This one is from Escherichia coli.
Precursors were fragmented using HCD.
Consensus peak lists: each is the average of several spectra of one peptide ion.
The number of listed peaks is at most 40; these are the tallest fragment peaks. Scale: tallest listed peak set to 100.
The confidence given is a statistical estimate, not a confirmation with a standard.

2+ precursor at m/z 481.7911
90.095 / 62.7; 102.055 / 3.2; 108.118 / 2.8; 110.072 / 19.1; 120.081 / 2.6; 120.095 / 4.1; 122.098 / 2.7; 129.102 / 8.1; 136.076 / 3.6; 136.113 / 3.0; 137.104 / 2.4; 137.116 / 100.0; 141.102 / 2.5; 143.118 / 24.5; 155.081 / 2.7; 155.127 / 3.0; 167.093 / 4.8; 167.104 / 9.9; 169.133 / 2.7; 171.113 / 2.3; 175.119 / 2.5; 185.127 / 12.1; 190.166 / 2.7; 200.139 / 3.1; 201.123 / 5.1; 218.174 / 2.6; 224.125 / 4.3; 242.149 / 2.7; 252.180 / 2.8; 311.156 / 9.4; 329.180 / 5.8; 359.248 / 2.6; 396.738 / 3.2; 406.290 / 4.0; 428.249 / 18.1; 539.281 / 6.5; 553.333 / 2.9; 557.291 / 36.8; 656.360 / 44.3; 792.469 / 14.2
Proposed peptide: GIK[Label:13C(6)15N(2)]VEVSGR[Label:13C(6)15N(4)] (99%)
Mods: a heavy SILAC label on K3 and a heavy SILAC label on R9
Monoisotopic mass: 961.5675 Da
Matched intensity: 39%
Backbone bonds with an ion: 7 of 8
Protein's organism: Escherichia coli
Peak labels: 102.055 = immonium E, 143.118 = a2, 171.113 = b2, 185.127 = y1, 242.149 = y2, 329.180 = y3, 396.738 = y7++, 406.290 = b4, 428.249 = y4, 539.281 = y5-H2O, 557.291 = y5, 656.360 = y6, 792.469 = y7